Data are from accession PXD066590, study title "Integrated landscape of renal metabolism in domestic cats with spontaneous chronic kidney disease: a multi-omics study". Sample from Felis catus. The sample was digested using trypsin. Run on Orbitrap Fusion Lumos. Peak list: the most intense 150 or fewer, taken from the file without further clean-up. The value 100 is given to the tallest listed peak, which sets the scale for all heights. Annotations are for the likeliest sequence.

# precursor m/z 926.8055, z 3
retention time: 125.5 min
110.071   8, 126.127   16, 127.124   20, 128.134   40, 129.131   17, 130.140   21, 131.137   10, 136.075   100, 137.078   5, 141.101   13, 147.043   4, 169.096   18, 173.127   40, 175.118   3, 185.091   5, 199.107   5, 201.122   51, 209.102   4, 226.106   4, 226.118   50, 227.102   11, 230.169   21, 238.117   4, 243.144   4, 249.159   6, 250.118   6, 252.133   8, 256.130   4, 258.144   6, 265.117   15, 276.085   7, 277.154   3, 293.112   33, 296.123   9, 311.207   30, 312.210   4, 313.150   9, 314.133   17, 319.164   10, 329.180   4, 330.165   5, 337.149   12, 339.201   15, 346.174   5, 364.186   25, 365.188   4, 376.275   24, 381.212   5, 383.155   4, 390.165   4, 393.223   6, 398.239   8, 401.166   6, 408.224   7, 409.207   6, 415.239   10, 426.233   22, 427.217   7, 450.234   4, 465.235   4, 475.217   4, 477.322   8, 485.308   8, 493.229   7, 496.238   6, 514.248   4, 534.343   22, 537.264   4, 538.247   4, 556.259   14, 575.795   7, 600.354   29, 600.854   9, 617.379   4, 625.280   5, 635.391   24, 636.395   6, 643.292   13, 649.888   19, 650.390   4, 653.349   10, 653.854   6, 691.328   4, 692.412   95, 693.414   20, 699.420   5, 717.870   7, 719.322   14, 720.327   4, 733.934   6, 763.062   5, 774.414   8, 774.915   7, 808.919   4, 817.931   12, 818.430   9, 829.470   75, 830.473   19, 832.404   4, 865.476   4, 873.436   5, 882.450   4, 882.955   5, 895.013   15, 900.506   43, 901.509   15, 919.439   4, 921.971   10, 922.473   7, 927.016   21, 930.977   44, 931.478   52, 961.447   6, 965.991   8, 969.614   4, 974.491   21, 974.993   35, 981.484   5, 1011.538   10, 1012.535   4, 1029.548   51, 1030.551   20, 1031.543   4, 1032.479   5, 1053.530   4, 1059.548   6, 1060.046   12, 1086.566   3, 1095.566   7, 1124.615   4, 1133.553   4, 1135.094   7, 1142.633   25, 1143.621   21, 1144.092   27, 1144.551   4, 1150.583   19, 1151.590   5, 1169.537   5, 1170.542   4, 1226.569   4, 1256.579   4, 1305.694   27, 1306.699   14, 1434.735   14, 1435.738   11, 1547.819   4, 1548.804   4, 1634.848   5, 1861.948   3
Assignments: 376.275 y1; 477.322 y2; 534.343 y3; 635.391 y4; 692.412 y5; 829.470 y6; 415.239 y6++; 900.506 y7; 1029.548 y8; 1142.633 y9; 1305.694 y10; 653.349 y10++; 1434.735 y11; 717.870 y11++; 1547.819 y12; 774.414 y12++; 1634.848 y13; 817.931 y13++; 882.450 y14++; 930.977 y15++; 974.491 y16++; 1059.548 y18++; 201.122 b2; 364.186 b3; 493.229 b4; 1144.551 b11; 617.379 y4-H2O; 1011.538 y8-H2O; 1124.615 y9-H2O; 808.919 y13-H2O++; 921.971 y15-H2O++; 346.174 b3-H2O; 475.217 b4-H2O; 173.127 a2; 465.235 a4; 141.101 int PA-CO; 169.096 int PA; 185.091 int SP; 199.107 int EP-CO; 209.102 int AH; 226.118 int PAG; 227.102 int EP; 249.159 int LY-CO; 258.144 int GLS; 265.117 int YE-CO; 277.154 int LY; 293.112 int YE; 296.123 int SPE-H2O; 314.133 int SPE; 329.180 int AGLS; 330.165 int ESL; 339.201 int PAGL; 390.165 int YEP; 401.166 int SPES; 426.233 int PAGLS; 427.217 int LSPE; 556.259 int PESLE; 719.322 int PESLEY; 110.071 imm. H; 136.075 imm. Y; 230.169 intact tag; 126.127 reporter ion; 127.124 reporter ion; 128.134 reporter ion; 129.131 reporter ion; 130.140 reporter ion; 131.137 reporter ion; 137.078 imm. Y M+1; 365.188 b3 M+1; 636.395 y4 M+1; 653.854 y10++ M+1; 693.414 y5 M+1; 720.327 int PESLEY M+1; 774.915 y12++ M+1; 818.430 y13++ M+1; 830.473 y6 M+1; 882.955 y14++ M+1; 901.509 y7 M+1; 922.473 y15-H2O++ M+1; 931.478 y15++ M+1; 974.993 y16++ M+1; 1012.535 y8-H2O M+1; 1030.551 y8 M+1; 1060.046 y18++ M+1; 1306.699 y10 M+1; 1435.738 y11 M+1
Suggested sequence: SLYEPAGLSPESLEYIEAHGTGTK[TMT6plex] (prob. 0.99)
Modified residues: a TMT 6/10/11-plex tag on K24; Precursor mass error: -0.6 ppm; Explained intensity: 76%; Cleavages seen: 20 of 23; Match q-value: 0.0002; Taxon: Felis catus; Precursor neutral mass: 2777.395 Da; Stretches of unproven order: S1-L2, P5-A6, G7-L8